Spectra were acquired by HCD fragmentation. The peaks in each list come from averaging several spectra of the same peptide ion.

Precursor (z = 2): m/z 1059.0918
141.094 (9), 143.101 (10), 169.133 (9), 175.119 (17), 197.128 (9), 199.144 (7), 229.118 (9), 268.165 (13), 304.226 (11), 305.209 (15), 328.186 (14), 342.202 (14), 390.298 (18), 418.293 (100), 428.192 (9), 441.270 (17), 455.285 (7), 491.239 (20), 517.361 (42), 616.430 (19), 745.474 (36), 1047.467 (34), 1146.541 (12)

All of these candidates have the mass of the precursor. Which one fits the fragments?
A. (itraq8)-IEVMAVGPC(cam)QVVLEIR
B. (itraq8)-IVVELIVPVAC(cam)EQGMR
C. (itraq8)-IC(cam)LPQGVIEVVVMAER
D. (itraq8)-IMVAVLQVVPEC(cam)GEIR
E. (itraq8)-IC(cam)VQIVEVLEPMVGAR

Answer: B

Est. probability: 0.99
Peak labels:
| m/z | ion |
|---|---|
| 175.119 | y1 |
| 491.239 | y4 |
| 1047.467 | y9 |
| 1146.541 | y10 |
| 418.293 | b1 |
| 517.361 | b2 |
| 616.430 | b3 |
| 745.474 | b4 |
| 390.298 | a1 |
| 169.133 | internal VP-CO |
| 197.128 | internal VP |
| 199.144 | internal VV |
| 229.118 | internal VE |
| 268.165 | internal PVA |
| 328.186 | internal VVE |
| 342.202 | internal VEL |
| 428.192 | internal PVAC(cam) |
| 441.270 | internal VVEL |
| 455.285 | internal VELI |
| 305.209 | whole tag |